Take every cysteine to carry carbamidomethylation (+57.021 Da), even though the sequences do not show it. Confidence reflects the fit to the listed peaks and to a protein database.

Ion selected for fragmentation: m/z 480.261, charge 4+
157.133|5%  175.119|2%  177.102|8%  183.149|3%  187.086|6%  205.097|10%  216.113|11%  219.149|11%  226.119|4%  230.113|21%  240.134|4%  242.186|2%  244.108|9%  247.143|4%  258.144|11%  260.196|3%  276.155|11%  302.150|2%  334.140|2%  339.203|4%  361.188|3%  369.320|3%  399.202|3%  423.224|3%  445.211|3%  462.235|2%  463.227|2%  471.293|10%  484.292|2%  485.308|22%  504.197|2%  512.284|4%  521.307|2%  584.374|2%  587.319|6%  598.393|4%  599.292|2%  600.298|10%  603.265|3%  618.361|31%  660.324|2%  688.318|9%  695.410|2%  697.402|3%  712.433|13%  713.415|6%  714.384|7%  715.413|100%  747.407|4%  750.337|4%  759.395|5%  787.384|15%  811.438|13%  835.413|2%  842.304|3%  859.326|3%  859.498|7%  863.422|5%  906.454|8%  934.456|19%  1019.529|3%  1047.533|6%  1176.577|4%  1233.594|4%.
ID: ALNDHHVFLEGTLLKPN (99%)
PTMs: none; Formula: C87H136N24O25; Monoisotopic mass: 1917.0108 Da; Share of listed intensity explained: 21%; Bond coverage: 9 of 16; Protein: Fructose-bisphosphate aldolase (g.16778, A0A1B6GBI6); Measured neutral mass: 1917.015 Da; Cleavage: one end was not made by the enzyme; Residues the ladder does not order: A1-H6, L14-K15, P16-N17
Peak annotations:
* 230.113 = y2
* 934.456 = b8
* 787.384 = b7
* 471.293 = y4
* 688.318 = b6
* 906.454 = a8
* 1047.533 = b9
* 157.133 = a2
* 1176.577 = b10
* 1233.594 = b11
* 584.374 = y5
* 660.324 = a6

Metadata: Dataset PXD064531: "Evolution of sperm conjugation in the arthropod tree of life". Sample details: organism: Cuerna striata; material: spermatostyles (pooled from several males); extract: SDS-PAGE gel slice, in-gel tryptic digest; fraction: gel slice 2. Protease: trypsin. Which instrument? Orbitrap Fusion Lumos.